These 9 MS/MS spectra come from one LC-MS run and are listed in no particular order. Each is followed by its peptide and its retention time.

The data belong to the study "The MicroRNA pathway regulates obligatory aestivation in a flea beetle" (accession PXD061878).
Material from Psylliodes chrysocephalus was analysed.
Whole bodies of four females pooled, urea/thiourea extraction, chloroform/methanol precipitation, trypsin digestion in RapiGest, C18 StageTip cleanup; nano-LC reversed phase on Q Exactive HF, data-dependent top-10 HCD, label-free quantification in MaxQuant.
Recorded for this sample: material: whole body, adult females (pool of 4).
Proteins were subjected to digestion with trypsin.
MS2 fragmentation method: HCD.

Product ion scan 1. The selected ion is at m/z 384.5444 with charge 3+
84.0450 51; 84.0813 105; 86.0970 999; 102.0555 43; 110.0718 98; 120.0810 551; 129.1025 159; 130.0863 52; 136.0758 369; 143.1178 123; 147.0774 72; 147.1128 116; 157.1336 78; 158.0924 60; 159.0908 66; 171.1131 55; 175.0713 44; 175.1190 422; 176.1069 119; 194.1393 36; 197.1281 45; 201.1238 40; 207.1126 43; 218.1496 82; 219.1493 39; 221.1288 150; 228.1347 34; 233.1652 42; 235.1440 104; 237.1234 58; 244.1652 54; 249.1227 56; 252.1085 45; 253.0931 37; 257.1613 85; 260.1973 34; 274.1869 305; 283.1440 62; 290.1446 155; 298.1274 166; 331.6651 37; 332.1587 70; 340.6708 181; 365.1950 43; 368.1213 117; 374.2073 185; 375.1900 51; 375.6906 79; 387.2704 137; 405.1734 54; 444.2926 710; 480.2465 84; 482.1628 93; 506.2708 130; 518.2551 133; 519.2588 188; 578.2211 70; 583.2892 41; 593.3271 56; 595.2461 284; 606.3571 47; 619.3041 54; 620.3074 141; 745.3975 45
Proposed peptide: LNHDDIGLVR
Posterior probability: 99%
Fragment matches: 175.1190: y1 | 274.1869: y2 | 387.2704: y3 | 194.1393: y3++ | 444.2926: y4 | 228.1347: b2 | 365.1950: b3 | 595.2461: b5 | 298.1274: b5++ | 158.0924: y1-NH3 | 257.1613: y2-NH3 | 578.2211: b5-NH3 | 480.2465: b9-H2O++ | 143.1178: int(IG-CO) | 171.1131: int(IG) | 252.1085: int(NH) | 253.0931: int(HD) | 368.1213: int(HDD) | 482.1628: int(NHDD) | 86.0970: imm(L/I) | 110.0718: imm(H)
Eluted at 22.9 min

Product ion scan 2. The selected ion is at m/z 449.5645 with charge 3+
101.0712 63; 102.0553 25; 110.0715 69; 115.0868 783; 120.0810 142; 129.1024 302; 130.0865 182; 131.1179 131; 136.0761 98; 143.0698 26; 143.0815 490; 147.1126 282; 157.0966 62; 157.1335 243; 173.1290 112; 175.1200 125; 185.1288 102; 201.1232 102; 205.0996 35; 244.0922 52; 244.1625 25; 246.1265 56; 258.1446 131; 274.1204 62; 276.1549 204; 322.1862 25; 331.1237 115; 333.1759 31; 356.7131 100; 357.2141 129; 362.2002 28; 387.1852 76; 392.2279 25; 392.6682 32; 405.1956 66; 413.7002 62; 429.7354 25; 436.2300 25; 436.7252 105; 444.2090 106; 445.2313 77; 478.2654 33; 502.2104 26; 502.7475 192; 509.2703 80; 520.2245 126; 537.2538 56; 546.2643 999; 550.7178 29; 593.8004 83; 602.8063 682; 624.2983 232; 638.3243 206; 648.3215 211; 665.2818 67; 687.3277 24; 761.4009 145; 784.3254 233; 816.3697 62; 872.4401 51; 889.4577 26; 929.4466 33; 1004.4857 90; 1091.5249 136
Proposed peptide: AALSDQIKDEEK
Posterior probability: 99%
Fragment matches: 147.1126: y1 | 276.1549: y2 | 405.1956: y3 | 520.2245: y4 | 648.3215: y5 | 761.4009: y6 | 889.4577: y7 | 445.2313: y7++ | 1004.4857: y8 | 502.7475: y8++ | 1091.5249: y9 | 546.2643: y9++ | 602.8063: y10++ | 638.3243: y11++ | 143.0815: b2 | 129.1024: y1-H2O | 130.0865: y1-NH3 | 258.1446: y2-H2O | 387.1852: y3-H2O | 502.2104: y4-H2O | 872.4401: y7-NH3 | 436.2300: y7-H2O++ | 436.7252: y7-NH3++ | 537.2538: y9-H2O++ | 593.8004: y10-H2O++ | 115.0868: a2 | 157.1335: int(AL-CO) | 173.1290: int(LS-CO) | 185.1288: int(AL) | 201.1232: int(LS) | 244.0922: int(DQ) | 331.1237: int(SDQ) | 357.2141: int(IKD) | 444.2090: int(LSDQ) | 101.0712: imm(Q) | 102.0553: imm(E)
Eluted at 18.5 min

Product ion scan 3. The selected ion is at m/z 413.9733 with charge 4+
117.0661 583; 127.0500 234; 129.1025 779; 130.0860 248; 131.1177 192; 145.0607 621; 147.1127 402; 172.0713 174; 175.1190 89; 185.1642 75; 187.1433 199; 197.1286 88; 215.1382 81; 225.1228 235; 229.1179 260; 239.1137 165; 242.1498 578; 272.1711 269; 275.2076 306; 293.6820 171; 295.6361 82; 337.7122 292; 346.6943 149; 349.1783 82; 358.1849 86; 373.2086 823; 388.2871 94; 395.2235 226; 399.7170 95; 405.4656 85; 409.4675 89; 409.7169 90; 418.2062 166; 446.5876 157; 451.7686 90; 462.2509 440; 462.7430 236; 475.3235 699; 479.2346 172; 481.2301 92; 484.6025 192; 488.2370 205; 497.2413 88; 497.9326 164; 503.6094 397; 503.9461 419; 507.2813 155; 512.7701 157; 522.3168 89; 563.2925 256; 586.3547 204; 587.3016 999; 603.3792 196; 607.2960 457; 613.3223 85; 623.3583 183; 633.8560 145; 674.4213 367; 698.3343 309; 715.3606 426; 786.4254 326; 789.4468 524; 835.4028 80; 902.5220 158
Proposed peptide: GSGNAHVQIDAQSIKK
Posterior probability: 99%
Fragment matches: 147.1127: y1 | 275.2076: y2 | 388.2871: y3 | 475.3235: y4 | 603.3792: y5 | 674.4213: y6 | 337.7122: y6++ | 789.4468: y7 | 395.2235: y7++ | 902.5220: y8 | 451.7686: y8++ | 633.8560: y11++ | 446.5876: y12+++ | 484.6025: y13+++ | 503.6094: y14+++ | 399.7170: y15++++ | 145.0607: b2 | 129.1025: y1-H2O | 130.0860: y1-NH3 | 586.3547: y5-NH3 | 293.6820: y5-NH3++ | 507.2813: y9-NH3++ | 127.0500: b2-H2O | 481.2301: b10-H2O++ | 117.0661: a2 | 409.4675: p-H2O++++ | 409.7169: p-NH3++++ | 172.0713: int(GN) | 229.1179: int(ID) | 503.9461: y14+++ 13C
Further peaks fit a co-eluting peptide: IQVDPEK [z=2] - 242.1498: b2 | 373.2086: y3 | 488.2370: y4 | 587.3016: y5 | 715.3606: y6
Eluted at 16.8 min

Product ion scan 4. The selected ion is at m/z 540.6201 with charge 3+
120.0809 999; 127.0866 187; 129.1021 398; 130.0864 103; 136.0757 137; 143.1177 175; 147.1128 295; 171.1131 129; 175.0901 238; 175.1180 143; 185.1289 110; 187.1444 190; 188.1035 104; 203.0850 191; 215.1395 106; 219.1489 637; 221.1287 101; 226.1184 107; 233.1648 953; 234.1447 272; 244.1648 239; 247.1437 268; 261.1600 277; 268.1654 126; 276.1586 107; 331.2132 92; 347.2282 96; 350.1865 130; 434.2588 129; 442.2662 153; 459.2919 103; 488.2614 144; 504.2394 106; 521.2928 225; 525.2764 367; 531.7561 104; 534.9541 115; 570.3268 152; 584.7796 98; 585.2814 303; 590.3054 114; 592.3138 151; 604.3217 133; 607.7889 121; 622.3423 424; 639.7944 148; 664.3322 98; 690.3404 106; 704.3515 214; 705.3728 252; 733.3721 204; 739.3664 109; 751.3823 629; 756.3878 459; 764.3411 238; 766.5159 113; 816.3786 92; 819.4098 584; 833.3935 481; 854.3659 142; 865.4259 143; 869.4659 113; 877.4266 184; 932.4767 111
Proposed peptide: KVDVQEGIETSSISK
Posterior probability: 99%
Fragment matches: 147.1128: y1 | 234.1447: y2 | 347.2282: y3 | 434.2588: y4 | 521.2928: y5 | 622.3423: y6 | 751.3823: y7 | 442.2662: b4 | 570.3268: b5 | 350.1865: b6++ | 756.3878: b7 | 869.4659: b8 | 129.1021: y1-H2O | 130.0864: y1-NH3 | 733.3721: y7-H2O | 739.3664: b7-NH3 | 585.2814: b11-NH3++
Eluted at 23.7 min

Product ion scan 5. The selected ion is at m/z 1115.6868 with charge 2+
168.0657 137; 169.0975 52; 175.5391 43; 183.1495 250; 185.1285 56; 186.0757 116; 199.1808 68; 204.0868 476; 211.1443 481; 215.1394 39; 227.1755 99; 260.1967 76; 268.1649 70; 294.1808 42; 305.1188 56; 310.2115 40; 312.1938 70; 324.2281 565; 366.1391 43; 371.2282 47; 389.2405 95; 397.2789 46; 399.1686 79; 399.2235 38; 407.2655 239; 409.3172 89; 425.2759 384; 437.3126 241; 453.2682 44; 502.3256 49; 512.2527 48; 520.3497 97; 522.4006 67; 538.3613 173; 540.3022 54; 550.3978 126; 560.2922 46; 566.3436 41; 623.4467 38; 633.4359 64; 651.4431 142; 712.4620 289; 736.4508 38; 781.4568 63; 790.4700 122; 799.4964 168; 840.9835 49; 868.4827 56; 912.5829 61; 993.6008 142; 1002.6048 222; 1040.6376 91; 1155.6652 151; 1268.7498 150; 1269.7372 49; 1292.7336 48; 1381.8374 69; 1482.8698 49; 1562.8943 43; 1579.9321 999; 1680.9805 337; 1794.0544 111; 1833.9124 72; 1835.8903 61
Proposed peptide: LLPLLTPTLLDQLSPLIELK
Posterior probability: 99%
Fragment matches: 260.1967: y2 | 389.2405: y3 | 502.3256: y4 | 712.4620: y6 | 799.4964: y7 | 912.5829: y8 | 1040.6376: y9 | 1155.6652: y10 | 1268.7498: y11 | 1381.8374: y12 | 1482.8698: y13 | 1579.9321: y14 | 790.4700: y14++ | 1680.9805: y15 | 1794.0544: y16 | 1002.6048: y18++ | 227.1755: b2 | 324.2281: b3 | 437.3126: b4 | 550.3978: b5 | 651.4431: b6 | 371.2282: y3-H2O | 1562.8943: y14-NH3 | 781.4568: y14-H2O++ | 993.6008: y18-H2O++ | 633.4359: b6-H2O | 199.1808: a2 | 409.3172: a4 | 522.4006: a5 | 623.4467: a6 | 183.1495: int(LP-CO) | 211.1443: int(LP) | 215.1394: int(LT) | 294.1808: int(LTP-H2O) | 312.1938: int(LTP) | 425.2759: int(PLLT) | 453.2682: int(PLIE) | 540.3022: int(PTLLD)
Eluted at 94.3 min

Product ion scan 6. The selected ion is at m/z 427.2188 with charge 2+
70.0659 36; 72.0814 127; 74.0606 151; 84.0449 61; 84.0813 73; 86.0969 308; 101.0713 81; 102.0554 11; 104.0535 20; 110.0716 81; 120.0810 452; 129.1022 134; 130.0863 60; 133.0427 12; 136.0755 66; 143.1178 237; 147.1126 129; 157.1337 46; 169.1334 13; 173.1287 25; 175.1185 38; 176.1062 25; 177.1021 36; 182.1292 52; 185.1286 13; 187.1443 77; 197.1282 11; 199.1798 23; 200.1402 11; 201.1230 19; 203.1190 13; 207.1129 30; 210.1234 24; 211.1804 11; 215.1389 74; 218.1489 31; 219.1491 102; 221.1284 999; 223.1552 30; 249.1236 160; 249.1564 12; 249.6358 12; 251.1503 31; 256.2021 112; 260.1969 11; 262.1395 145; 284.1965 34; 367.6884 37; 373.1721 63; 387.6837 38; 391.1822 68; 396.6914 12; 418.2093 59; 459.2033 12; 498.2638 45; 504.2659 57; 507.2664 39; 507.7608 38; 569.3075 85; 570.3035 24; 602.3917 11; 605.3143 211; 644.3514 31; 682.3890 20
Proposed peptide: TFTLEDK
Posterior probability: 99%
Fragment matches: 147.1126: y1 | 262.1395: y2 | 391.1822: y3 | 504.2659: y4 | 605.3143: y5 | 249.1236: b2 | 129.1022: y1-H2O | 130.0863: y1-NH3 | 373.1721: y3-H2O | 367.6884: y6-H2O++ | 74.0606: a1 | 221.1284: a2 | 418.2093: p-H2O++ | 187.1443: int(TL-CO) | 197.1282: int(TL-H2O) | 215.1389: int(TL) | 84.0449: imm(E-H2O) | 84.0813: imm(K-NH3) | 86.0969: imm(L/I) | 102.0554: imm(E) | 120.0810: imm(F)
Eluted at 23.3 min

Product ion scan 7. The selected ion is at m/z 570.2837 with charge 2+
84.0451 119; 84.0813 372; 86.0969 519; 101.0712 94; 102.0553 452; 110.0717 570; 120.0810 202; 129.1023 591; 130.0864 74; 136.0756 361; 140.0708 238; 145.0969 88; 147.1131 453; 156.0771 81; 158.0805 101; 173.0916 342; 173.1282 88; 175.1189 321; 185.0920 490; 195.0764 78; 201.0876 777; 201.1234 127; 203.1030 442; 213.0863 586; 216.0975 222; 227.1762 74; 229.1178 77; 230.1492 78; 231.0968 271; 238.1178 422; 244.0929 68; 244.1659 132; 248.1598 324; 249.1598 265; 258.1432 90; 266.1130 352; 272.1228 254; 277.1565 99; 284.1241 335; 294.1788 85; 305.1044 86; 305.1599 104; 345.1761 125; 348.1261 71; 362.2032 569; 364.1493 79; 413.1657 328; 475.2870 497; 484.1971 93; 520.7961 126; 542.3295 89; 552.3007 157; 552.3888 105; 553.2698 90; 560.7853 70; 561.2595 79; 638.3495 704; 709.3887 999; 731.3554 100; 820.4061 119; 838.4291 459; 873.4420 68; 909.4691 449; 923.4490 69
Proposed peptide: ETAEAYLNTK
Posterior probability: 99%
Fragment matches: 147.1131: y1 | 248.1598: y2 | 362.2032: y3 | 475.2870: y4 | 638.3495: y5 | 709.3887: y6 | 838.4291: y7 | 909.4691: y8 | 231.0968: b2 | 129.1023: y1-H2O | 130.0864: y1-NH3 | 230.1492: y2-H2O | 345.1761: y3-NH3 | 213.0863: b2-H2O | 284.1241: b3-H2O | 413.1657: b4-H2O | 484.1971: b5-H2O | 102.0553: a1 | 203.1030: a2 | 145.0969: int(TA-CO) | 173.0916: int(TA) | 201.0876: int(AE) | 216.0975: int(NT) | 249.1598: int(YL-CO) | 272.1228: int(AEA) | 277.1565: int(YL) | 364.1493: int(EAY) | 84.0451: imm(E-H2O) | 84.0813: imm(K-NH3) | 86.0969: imm(L/I) | 136.0756: imm(Y)
Eluted at 22.4 min

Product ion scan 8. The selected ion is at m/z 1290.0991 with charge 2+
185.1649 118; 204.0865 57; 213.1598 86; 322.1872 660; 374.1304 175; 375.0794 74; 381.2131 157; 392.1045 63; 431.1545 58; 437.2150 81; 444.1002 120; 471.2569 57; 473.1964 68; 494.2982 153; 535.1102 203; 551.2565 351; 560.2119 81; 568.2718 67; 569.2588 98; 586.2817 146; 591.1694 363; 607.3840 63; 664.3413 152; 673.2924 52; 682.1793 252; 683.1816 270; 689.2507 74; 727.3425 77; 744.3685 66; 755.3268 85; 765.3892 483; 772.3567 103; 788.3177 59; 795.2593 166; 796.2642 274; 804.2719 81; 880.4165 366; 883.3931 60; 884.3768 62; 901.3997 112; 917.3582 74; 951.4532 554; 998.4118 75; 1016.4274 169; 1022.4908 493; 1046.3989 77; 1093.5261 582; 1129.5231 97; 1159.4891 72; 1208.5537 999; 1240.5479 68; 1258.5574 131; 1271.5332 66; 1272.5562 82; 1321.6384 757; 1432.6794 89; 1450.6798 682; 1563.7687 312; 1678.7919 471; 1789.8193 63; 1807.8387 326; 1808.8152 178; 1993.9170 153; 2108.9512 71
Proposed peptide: LVGSNDWEDLEIDAAADTINDFR
Posterior probability: 99%
Fragment matches: 322.1872: y2 | 437.2150: y3 | 551.2565: y4 | 664.3413: y5 | 765.3892: y6 | 880.4165: y7 | 951.4532: y8 | 1022.4908: y9 | 1093.5261: y10 | 1208.5537: y11 | 1321.6384: y12 | 1450.6798: y13 | 1563.7687: y14 | 1678.7919: y15 | 1807.8387: y16 | 1993.9170: y17 | 2108.9512: y18 | 213.1598: b2 | 471.2569: b5 | 586.2817: b6 | 772.3567: b7 | 901.3997: b8 | 1016.4274: b9 | 1129.5231: b10 | 1258.5574: b11 | 1432.6794: y13-H2O | 1789.8193: y16-H2O | 568.2718: b6-H2O | 569.2588: b6-NH3 | 883.3931: b8-H2O | 884.3768: b8-NH3 | 1240.5479: b11-H2O | 185.1649: a2 | 744.3685: a7 | 374.1304: int(GSND) | 431.1545: int(DWE)
Eluted at 81.9 min

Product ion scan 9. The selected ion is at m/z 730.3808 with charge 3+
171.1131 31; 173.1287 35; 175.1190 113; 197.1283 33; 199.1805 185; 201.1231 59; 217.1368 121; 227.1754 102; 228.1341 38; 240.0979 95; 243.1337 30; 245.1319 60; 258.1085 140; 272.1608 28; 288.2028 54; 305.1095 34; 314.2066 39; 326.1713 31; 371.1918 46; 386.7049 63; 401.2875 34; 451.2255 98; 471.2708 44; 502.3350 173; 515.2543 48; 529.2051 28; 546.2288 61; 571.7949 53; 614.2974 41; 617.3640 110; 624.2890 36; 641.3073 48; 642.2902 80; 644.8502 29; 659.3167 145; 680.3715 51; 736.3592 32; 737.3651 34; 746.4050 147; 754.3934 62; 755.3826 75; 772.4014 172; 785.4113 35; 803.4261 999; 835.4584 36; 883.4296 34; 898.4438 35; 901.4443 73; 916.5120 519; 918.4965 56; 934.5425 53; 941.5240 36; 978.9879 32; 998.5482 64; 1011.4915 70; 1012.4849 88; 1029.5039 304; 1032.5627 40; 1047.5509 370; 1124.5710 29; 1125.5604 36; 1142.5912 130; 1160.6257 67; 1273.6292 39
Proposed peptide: LGTC(cam)NLIEQIMIGEDTLLR
Posterior probability: 99%
Fragment matches: 175.1190: y1 | 288.2028: y2 | 401.2875: y3 | 502.3350: y4 | 617.3640: y5 | 746.4050: y6 | 803.4261: y7 | 916.5120: y8 | 1047.5509: y9 | 1160.6257: y10 | 644.8502: y11++ | 171.1131: b2 | 272.1608: b3 | 546.2288: b5 | 659.3167: b6 | 772.4014: b7 | 901.4443: b8 | 1029.5039: b9 | 1142.5912: b10 | 1273.6292: b11 | 785.4113: y7-H2O | 529.2051: b5-NH3 | 641.3073: b6-H2O | 642.2902: b6-NH3 | 754.3934: b7-H2O | 755.3826: b7-NH3 | 883.4296: b8-H2O | 1011.4915: b9-H2O | 1012.4849: b9-NH3 | 1124.5710: b10-H2O | 1125.5604: b10-NH3 | 199.1805: int(LI-CO) | 217.1368: int(IM-CO) | 227.1754: int(LI) | 228.1341: int(NL) | 240.0979: int(EQ-H2O) | 243.1337: int(IE) | 245.1319: int(IM) | 258.1085: int(EQ) | 371.1918: int(IEQ)
Eluted at 85.2 min